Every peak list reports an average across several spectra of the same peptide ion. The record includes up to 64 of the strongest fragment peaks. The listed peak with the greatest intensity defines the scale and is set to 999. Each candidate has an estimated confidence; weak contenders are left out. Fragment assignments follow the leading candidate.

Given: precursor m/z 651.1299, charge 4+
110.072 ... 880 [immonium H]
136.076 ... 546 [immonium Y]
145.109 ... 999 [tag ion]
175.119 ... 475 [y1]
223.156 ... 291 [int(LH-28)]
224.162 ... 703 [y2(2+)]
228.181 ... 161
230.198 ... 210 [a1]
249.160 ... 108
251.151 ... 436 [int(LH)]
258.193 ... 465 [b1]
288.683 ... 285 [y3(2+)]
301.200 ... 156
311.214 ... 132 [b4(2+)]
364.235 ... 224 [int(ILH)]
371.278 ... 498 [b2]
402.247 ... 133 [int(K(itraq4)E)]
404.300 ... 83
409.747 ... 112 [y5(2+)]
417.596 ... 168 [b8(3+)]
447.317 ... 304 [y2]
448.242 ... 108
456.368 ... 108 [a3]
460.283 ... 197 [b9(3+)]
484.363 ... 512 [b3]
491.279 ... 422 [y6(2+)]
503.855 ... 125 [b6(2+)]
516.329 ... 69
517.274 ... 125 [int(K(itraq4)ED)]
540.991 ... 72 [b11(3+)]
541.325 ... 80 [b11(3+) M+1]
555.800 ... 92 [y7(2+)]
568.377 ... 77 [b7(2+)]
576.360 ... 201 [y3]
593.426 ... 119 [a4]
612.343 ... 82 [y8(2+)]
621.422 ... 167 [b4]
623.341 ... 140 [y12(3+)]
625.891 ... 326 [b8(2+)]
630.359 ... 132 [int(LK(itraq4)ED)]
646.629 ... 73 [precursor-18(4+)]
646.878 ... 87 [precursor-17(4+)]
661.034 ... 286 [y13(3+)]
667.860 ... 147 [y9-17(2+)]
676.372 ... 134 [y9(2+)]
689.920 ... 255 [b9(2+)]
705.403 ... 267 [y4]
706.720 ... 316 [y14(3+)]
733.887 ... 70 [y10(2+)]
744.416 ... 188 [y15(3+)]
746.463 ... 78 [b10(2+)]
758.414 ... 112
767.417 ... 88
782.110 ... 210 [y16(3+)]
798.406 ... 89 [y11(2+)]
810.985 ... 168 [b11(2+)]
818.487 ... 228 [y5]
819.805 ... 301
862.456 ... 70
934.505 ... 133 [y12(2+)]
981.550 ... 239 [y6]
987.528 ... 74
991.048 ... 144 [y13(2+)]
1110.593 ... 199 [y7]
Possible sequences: {"(itraq4)-IILHLK(itraq4)EDQLEYLEEK(itraq4)R": "99%"}
Modified residues: an iTRAQ 4-plex tag on the N-terminus, an iTRAQ 4-plex tag on K6 and an iTRAQ 4-plex tag on K16; Formula: C110[13C]9H197N28[15N]3O33; Calculated mass: 2600.4903 Da; Matched intensity: 91%; Cleavages seen: 16 of 16; Order not shown by the fragments: none

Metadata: Sample species: Plasmodium falciparum. Peptides were fragmented with HCD.